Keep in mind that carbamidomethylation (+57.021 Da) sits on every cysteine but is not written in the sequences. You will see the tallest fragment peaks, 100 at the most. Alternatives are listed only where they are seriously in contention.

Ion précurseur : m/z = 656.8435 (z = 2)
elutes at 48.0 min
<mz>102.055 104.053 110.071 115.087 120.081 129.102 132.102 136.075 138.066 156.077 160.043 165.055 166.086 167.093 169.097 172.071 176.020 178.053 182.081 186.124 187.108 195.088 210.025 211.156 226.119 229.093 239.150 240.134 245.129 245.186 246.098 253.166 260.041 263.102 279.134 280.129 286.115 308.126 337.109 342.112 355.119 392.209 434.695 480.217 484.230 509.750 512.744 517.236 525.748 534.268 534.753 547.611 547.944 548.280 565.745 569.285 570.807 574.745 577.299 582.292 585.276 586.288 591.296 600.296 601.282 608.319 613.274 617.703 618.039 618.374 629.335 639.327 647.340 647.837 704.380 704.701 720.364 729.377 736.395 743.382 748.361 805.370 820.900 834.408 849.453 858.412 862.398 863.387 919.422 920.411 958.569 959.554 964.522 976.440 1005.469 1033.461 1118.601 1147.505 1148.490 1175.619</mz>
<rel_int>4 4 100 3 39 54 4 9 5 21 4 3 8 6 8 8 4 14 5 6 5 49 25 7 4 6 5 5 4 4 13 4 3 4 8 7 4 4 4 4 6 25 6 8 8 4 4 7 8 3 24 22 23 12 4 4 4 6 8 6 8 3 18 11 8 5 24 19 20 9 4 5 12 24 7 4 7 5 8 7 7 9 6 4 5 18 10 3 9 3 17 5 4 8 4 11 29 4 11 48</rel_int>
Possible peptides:
- HGCGSVNRVTIL	99%
Mods: only the fixed ones
Molecular formula: C54H93N19O17S
Calculated monoisotopic mass: 1311.6718 Da
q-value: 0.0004
Observed mass: 1311.672 Da
Assignments:
immonium H: 110.071
b_2: 195.088
y_11: 1175.619
y_10: 1118.601
b_10^2+: 534.753
p-H2O^2+: 647.837
b_11^2+: 591.296
y_9: 958.569
b_9^2+: 484.230
b_10-H2O^2+: 525.748
b_11-H2O^2+: 582.292
a_2: 167.093
b_8^2+: 434.695
b_3: 355.119
b_3-H2O: 337.109
y_1: 132.102
y_2: 245.186

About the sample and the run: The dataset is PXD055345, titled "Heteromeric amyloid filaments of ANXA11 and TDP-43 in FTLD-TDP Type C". organism=Homo sapiens. Experimental condition: material: prefrontal cortex, sarkosyl-insoluble filament extract; clinical group: FTLD-TDP type C; extract: sarkosyl-insoluble, chymotrypsin digest; fraction: 3. The proteins were cleaved with chymotrypsin. The measurements used Q Exactive Plus as the mass spectrometer and HCD for fragmentation.